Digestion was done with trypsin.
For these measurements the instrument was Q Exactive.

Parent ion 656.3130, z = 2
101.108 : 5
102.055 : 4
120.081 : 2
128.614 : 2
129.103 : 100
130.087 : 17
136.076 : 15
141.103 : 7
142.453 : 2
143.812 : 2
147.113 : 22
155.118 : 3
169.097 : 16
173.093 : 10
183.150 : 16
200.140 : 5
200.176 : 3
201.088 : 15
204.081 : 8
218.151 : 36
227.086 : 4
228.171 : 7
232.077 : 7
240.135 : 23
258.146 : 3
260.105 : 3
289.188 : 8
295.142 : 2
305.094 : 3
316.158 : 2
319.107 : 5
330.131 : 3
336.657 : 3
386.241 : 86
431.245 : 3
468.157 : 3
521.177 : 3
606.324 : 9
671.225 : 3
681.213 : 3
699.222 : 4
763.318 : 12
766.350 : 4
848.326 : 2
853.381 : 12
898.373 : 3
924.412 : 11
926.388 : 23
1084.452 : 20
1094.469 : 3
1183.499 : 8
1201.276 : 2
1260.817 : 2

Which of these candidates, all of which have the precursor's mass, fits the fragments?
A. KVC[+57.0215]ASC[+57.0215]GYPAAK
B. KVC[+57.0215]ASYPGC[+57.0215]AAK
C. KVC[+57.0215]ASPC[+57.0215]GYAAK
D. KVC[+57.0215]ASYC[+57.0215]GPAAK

A, which is KVC[+57.0215]ASC[+57.0215]GYPAAK.

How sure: secure, 99%
Annotated peaks:
y1 147.113
y2 218.151
y3 289.188
y4 386.241
y6 606.324
y7 766.350
y8 853.381
y9 924.412
y10 1084.452
b2 228.171
b7 763.318
b8 926.388
b10 1094.469
y1-H2O 129.103
y1-NH3 130.087
y2-H2O 200.140
a1 101.108
a2 200.176
int PA-CO 141.103
int PA 169.097
int C[+57.0215]A-CO 204.081
int C[+57.0215]A 232.077
int PAA 240.135
int VC[+57.0215] 260.105
int C[+57.0215]AS 319.107
int SC[+57.0215]GY 468.157
imm. Y 136.076